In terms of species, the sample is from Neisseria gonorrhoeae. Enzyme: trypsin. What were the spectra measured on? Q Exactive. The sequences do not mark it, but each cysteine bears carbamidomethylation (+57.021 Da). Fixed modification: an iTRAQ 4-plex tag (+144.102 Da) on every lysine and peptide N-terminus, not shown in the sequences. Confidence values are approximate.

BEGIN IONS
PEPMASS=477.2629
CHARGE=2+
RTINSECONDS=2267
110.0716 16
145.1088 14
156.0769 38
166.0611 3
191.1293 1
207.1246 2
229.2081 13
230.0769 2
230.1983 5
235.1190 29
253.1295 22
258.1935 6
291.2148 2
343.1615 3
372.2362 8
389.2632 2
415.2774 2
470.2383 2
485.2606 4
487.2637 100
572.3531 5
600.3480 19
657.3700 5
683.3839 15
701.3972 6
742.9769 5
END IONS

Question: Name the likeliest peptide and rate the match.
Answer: INDLTPH (prob. 0.99)

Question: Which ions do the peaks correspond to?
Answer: immonium H 110.07, cleaved tag 145.11, y1 156.08, internal-ND 230.08, a1 230.20, y2-H2O 235.12, y2 253.13, b1 258.19, internal-NDL 343.16, b2 372.24, b3-NH3 470.24, b3 487.26, a4 572.35, b4 600.35, b5-H2O 683.38, b5 701.40

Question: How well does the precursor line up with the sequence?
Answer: Referenced to the computed m/z of 477.2623, the error is +1.3 ppm.

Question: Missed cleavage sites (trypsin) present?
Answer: There are none.